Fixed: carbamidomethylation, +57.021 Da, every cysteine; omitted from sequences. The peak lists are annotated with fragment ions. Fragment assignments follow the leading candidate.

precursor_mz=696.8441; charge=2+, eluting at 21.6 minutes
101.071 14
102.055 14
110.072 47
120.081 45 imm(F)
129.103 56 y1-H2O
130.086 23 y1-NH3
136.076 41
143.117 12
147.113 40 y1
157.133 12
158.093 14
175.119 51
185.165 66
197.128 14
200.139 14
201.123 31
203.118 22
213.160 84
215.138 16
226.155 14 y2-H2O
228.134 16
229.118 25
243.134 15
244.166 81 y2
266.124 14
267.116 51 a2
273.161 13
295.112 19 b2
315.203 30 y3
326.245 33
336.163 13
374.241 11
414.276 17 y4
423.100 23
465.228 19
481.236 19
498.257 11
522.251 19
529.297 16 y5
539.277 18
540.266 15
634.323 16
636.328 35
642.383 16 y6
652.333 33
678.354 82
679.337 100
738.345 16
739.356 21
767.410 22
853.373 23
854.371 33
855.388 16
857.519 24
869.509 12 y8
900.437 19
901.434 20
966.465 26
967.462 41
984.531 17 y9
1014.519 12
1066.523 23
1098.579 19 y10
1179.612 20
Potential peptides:
* M(+15.99)FNDNLLDVAPK | 99%
Modifications: oxidation on M1 | Explained intensity: 26% | Cleavages seen: 9 of 11 | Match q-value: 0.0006 | Organism: Vibrio cholerae | Precursor neutral mass: 1391.674 Da | Residues whose order the peaks leave open: M1-F2, N5-L6

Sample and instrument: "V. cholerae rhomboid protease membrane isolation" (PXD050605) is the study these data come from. Organism of origin: Vibrio cholerae O1 biovar El Tor str. N16961. Recorded for this sample: strain: N16961; material: membrane fraction; fraction: gel band 10. The sample was digested using trypsin. MS/MS acquired on Orbitrap Fusion Lumos.